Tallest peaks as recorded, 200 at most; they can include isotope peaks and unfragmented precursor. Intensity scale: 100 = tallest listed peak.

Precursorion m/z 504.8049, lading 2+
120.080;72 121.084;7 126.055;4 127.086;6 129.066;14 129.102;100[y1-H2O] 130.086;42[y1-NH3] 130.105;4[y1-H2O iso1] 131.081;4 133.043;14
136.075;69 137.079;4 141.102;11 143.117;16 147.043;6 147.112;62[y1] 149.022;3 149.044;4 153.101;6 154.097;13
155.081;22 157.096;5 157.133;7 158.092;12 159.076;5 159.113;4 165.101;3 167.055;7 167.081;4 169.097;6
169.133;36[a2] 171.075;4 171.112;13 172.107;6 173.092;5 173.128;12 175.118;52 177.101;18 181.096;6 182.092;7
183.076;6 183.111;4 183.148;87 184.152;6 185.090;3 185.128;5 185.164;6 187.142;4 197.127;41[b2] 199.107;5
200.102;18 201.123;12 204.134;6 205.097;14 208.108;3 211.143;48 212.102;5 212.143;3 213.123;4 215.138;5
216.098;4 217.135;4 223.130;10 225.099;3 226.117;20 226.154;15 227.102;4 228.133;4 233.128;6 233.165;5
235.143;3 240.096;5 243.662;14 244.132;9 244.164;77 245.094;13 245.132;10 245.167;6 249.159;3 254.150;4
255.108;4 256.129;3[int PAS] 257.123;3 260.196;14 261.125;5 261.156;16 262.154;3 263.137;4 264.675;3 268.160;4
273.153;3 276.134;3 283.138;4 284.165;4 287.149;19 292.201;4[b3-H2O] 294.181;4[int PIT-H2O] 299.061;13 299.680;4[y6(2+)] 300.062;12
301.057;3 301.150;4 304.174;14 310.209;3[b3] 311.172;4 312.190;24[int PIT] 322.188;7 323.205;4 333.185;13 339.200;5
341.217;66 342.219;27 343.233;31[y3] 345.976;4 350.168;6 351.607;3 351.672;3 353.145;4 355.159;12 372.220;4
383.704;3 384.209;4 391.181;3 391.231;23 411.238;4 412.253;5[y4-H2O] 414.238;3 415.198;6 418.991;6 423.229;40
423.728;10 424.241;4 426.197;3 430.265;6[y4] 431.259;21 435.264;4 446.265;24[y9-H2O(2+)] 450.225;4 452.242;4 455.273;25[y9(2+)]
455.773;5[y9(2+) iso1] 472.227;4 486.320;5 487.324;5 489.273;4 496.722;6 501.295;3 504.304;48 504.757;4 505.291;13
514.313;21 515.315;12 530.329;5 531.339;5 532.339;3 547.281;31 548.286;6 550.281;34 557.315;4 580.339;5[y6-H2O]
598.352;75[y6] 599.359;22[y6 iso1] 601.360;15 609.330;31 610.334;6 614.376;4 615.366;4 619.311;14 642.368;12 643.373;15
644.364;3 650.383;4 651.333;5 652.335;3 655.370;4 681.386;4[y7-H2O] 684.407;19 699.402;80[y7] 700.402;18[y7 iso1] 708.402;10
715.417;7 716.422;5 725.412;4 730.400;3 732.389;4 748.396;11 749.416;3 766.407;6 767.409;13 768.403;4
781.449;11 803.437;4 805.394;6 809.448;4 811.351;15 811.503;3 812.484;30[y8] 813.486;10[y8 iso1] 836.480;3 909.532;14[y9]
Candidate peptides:
* VPITPASPVK, almost certain, 98%
PTMs: none | Chemical formula: C47H81N11O13 | Calculated monoisotopic mass: 1007.6015 Da | Error: -6.2 ppm | Explained intensity: 27% | Bond coverage: 7 of 9 | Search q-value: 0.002 | Source protein: Protein Jade-1 (Jade1, Q6ZPI0) | Location: 729-738 | Protein's organism: Mus musculus | Neutral mass: 1007.595 Da
Probable second peptide in the scan: FRPLQTPEQAPPK (3+, m/z 503.61): y2 244.16, b2 304.17, y3 341.22, b4 514.31, b5 642.37, y7 766.41

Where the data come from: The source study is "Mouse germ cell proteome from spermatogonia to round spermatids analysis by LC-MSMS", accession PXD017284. Material from Mus musculus was analysed. Sample details: material: male germ cells; fraction: fraction 4. Protease for the digest: trypsin. Fragmentation: HCD; instrument: Q Exactive HF.